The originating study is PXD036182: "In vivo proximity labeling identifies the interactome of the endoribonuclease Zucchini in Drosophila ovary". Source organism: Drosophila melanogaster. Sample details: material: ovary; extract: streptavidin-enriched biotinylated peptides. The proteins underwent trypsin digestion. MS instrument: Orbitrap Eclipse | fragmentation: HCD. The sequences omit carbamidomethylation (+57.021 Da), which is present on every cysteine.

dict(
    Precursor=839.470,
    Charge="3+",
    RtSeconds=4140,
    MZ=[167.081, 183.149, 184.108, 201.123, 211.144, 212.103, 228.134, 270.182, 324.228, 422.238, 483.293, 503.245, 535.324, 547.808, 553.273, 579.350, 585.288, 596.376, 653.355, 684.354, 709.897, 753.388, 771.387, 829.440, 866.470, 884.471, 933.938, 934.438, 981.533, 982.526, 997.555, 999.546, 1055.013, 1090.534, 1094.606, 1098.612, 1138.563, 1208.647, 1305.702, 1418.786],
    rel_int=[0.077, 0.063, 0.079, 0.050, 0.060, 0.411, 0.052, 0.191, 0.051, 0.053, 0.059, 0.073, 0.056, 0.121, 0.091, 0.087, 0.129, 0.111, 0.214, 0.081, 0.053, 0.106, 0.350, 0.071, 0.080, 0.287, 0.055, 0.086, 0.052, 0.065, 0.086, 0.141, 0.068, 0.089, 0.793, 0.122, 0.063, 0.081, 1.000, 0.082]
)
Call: GVIINVSSTAGVIPNPLLSVYSSTK, probability 0.99
PTMs: none | Formula: C113H190N28O36 | Theoretical neutral mass: 2515.3898 Da | Bonds covered: 12 of 24 | Source protein: RH59310p (spidey, Q9W3N1) | Residues: 186-210 | Organism: Drosophila melanogaster | Precursor neutral mass: 2515.388 Da | Order taken from the database: G1-I3, I4-V6, S7-G11, Y21-K25
Fragment matches:
m/z 1305.702: y12
m/z 1094.606: y10
m/z 212.103: int PN
m/z 771.387: y7
m/z 884.471: y8
m/z 653.355: y12^2
m/z 270.182: b3
m/z 999.546: b11
m/z 585.288: y5
m/z 1098.612: b12
m/z 547.808: y10^2
m/z 596.376: b6
m/z 579.350: b6-17
m/z 997.555: y9
m/z 1418.786: y13
m/z 684.354: y6
m/z 1208.647: y11
m/z 184.108: int PN-28
m/z 982.526: b11-17
m/z 183.149: int IP-28
m/z 211.144: int IP
m/z 535.324: int PNPLL
m/z 709.897: y13^2
m/z 422.238: int IPNP
m/z 981.533: b11-18
m/z 228.134: int IN
m/z 324.228: int PLL
m/z 201.123: int LS